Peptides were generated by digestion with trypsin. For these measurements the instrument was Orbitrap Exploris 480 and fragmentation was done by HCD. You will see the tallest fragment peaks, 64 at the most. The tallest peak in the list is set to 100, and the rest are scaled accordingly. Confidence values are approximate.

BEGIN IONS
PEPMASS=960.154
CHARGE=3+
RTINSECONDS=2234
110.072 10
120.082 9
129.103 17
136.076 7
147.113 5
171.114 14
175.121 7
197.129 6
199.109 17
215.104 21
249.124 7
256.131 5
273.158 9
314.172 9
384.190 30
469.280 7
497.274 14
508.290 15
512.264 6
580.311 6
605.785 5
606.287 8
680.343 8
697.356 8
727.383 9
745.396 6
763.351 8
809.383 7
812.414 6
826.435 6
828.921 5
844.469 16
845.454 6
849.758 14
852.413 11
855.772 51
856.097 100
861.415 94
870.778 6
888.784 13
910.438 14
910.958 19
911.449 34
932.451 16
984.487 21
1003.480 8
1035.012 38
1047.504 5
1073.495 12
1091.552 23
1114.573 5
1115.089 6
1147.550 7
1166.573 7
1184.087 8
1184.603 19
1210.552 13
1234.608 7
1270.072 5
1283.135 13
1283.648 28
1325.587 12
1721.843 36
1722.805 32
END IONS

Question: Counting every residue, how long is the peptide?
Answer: The peptide has 26 residues.

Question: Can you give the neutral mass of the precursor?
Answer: By the relation M = (m/z − 1.00728) × 3, M is 2877.440 Da.

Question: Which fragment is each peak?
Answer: 175.121 y1 +R, 508.290 y4 +AYV, 680.343 y6 +GD, 809.383 y7 +E, 910.438 y8 +T, 1073.495 y9 +Y, 1210.552 y10 +H, 605.785 y10^2, 1325.587 y11 +D, 763.351 y13^2 +TV, 1721.843 y15 +PV, 861.415 y15^2, 910.958 y16^2 +V, 984.487 y17^2 +F, 1035.012 y18^2 +T, 1091.552 y19^2 +L, 1184.087 y21^2 +GQ, 1234.608 y22^2 +T, 1283.135 y23^2 +P, 888.784 y24^3 +V, 215.104 b2 +VD, 314.172 b3 +V, 512.264 b5 +PT, 697.356 b7 +GQ, 606.287 y5-17, 852.413 y15-18^2, 171.114 int(PT-28), 197.129 int(VP), 199.109 int(PT), 249.124 int(TF), 256.131 int(PTG), 384.190 int(PTGQ), 497.274 int(PTGQL), 110.072 imm H, 120.082 imm F, 136.076 imm Y

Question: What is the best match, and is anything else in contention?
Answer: VDVPTGQLTFVPVTVDHYTEGDAYVR (99%)